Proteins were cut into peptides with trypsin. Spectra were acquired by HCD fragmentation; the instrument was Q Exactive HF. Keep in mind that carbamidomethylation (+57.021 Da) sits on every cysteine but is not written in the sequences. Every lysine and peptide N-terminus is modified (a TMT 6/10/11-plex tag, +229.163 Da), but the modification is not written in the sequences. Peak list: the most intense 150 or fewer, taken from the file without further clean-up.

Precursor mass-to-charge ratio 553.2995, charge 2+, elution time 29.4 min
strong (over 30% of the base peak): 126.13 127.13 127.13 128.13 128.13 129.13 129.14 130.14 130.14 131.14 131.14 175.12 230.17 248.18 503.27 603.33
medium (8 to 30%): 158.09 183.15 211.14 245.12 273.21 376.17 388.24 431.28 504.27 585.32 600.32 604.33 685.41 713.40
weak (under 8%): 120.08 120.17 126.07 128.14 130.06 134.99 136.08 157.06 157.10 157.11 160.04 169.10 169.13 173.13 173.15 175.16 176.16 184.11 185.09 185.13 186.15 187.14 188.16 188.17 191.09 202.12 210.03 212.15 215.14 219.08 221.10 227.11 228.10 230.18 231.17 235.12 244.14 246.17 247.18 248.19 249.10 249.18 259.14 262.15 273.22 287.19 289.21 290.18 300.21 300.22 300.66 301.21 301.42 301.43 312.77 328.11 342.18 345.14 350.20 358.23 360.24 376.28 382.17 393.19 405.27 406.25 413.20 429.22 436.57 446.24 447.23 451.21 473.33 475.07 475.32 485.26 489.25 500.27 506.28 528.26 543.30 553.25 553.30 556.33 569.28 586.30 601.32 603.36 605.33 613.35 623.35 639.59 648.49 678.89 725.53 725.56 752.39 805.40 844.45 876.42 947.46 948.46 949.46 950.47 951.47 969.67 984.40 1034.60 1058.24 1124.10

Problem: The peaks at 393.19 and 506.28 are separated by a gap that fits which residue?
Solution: The step is 113.09; leucine or isoleucine (L/I) has residue mass 113.08 and matches it.

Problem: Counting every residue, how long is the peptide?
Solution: Its length is 8 residues.

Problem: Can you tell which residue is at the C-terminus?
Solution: Residue: arginine (R).

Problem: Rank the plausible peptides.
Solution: ASDPLMSR
Conf.: 99%

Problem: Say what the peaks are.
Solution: y1+ 175.12, y2+ 262.15, y3+ 393.19, y4+ 506.28, y5+ 603.33, b1+ 301.21, b2+ 388.24, b3+ 503.27, b4+ 600.32, b5+ 713.40, b6+ 844.45, y1-H2O+ 157.11, y1-NH3+ 158.09, y2-H2O+ 244.14, y2-NH3+ 245.12, y3-NH3+ 376.17, y4-NH3+ 489.25, y5-H2O+ 585.32, y5-NH3+ 586.30, b3-H2O+ 485.26, a1+ 273.21, a2+ 360.24, a5+ 685.41, precursor++ 553.30, int. PL-CO 183.15, int. MS-CO 191.09, int. PL 211.14, int. MS 219.08, int. PLM 342.18, int. SDPL 413.20, int. PLMS 429.22, tag ion 230.17, reporter 126.13, reporter 127.13, reporter 127.13, reporter 128.13, reporter 128.13, reporter 128.14, reporter 129.13, reporter 129.14, reporter 130.14, reporter 130.14, reporter 131.14, reporter 131.14, int. PL iso1 212.15, tag ion iso1 231.17, b3+ iso1 504.27, b4+ iso1 601.32, y5+ iso1 604.33, y5+ iso2 605.33